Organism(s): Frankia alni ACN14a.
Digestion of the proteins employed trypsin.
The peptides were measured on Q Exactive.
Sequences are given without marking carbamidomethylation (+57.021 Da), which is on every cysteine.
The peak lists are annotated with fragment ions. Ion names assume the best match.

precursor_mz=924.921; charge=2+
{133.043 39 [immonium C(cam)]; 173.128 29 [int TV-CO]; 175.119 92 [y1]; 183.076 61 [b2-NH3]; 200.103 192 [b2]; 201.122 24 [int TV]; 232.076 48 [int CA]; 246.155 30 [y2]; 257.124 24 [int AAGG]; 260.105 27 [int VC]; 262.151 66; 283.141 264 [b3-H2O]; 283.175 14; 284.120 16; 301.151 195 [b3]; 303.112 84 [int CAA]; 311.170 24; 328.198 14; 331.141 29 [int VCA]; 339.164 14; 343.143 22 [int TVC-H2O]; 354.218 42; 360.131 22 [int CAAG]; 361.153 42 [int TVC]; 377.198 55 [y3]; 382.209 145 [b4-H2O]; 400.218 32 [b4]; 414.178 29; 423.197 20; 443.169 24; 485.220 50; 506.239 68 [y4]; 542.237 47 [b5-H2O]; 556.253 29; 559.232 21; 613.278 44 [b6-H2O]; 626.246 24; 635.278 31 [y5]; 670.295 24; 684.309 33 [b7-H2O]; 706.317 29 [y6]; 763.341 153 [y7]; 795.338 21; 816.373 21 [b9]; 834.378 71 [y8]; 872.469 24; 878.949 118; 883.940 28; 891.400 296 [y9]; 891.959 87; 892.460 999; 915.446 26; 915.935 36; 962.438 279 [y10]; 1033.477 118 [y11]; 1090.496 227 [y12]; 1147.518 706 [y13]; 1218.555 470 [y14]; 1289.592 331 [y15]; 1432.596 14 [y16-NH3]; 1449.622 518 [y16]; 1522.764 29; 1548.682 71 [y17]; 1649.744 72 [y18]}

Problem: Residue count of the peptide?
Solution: Length: 20 residues.

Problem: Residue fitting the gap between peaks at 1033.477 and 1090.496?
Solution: The spacing comes out at 57.019. That corresponds to glycine (G), residue mass 57.021.

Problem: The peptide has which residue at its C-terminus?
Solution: Residue: arginine (R).

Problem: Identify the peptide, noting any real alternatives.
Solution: AQTVCAAGGAAGAGAEEMAR (confidence 0.99)

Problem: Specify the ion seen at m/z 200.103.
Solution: m/z 200.103 is b2: the first 2 residues (AQ), charge 1+.

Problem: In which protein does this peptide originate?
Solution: Cysteine--tRNA ligase (cysS1, Q0RBP0), residues 183 to 202.

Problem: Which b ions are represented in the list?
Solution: b2, b3, b4 and b9.

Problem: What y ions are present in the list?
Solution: y1, y2, y3, y4, y5, y6, y7, y8, y9, y10, y11, y12, y13, y14, y15, y16, y17 and y18.